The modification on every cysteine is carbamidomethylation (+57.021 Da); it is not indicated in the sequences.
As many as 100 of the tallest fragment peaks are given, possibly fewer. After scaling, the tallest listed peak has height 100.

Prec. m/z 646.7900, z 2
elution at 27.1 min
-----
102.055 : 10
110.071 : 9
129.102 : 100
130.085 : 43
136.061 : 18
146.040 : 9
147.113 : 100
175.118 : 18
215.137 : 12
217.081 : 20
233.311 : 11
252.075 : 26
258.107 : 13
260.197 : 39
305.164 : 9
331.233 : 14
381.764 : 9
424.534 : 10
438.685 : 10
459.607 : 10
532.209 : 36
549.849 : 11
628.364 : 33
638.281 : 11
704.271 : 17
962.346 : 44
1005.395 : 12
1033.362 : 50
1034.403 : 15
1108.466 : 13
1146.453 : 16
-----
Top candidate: RMEDGDEEALK
ID confidence: 99%
Chemical formula: C51H85N15O22S
Monoisotopic mass: 1291.5714 Da
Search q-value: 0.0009
From protein: Arginine--tRNA ligase, cytoplasmic (YDR341C, Q05506)
Species: Saccharomyces cerevisiae
Peak labels:
ion	m/z
immonium E	102.055
y1-H2O	129.102
y1-NH3	130.085
y1	147.113
y2	260.197
y3	331.233
b4	532.209
precursor-NH3++	638.281
b6	704.271
b8	962.346
b10	1146.453

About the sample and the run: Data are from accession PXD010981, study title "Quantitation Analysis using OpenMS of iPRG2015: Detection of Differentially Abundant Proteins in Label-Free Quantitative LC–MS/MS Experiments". Species of origin: Saccharomyces cerevisiae. The sample: strain: S288c (ATCC 204508); material: tryptic digest of whole cells with spiked-in protein digests; spike-in mixture: sample 1. Digestion protease: trypsin. Acquisition details: instrument Q Exactive, fragmentation HCD.